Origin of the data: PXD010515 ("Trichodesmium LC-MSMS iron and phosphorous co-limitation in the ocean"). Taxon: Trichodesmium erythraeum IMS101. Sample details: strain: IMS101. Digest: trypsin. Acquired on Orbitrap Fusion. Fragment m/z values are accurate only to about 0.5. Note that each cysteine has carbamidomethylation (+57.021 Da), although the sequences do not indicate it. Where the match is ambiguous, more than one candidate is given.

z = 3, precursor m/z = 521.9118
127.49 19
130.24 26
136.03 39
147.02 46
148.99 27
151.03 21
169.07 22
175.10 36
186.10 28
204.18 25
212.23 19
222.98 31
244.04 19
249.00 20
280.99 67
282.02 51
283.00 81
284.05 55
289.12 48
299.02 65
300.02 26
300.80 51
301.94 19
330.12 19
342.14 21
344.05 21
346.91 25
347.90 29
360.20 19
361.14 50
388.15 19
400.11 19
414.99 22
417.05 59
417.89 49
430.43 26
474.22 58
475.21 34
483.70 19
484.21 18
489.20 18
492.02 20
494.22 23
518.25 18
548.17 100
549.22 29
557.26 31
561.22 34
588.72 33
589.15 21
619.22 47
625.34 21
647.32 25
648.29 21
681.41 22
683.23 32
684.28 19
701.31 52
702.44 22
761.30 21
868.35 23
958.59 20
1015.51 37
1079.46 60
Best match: SSNVPGGPGQAM(ox)NFGK (confidence 99%)
Modified residues: oxidation on M12
Elemental formula: C65H102N20O23S
Precursor error: -0.7 ppm
Intensity explained: 20%
Bonds covered: 8 of 15
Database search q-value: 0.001
Protein match: ATP-dependent zinc metalloprotease FtsH (ftsH, Q10W04)
Organism: Trichodesmium erythraeum
Precursor neutral mass: 1562.714 Da
Order taken from the database: G9-Q10, A11-F14, G15-K16
Peak assignments:
204.18  y2+
683.23  y6+
342.14  y6++
868.35  y8+
483.70  y9++
1079.46  y11+
588.72  y12++
175.10  b2+
289.12  b3+
388.15  b4+
186.10  y2-H2O+
360.20  a4+
147.02  y1+ or a2+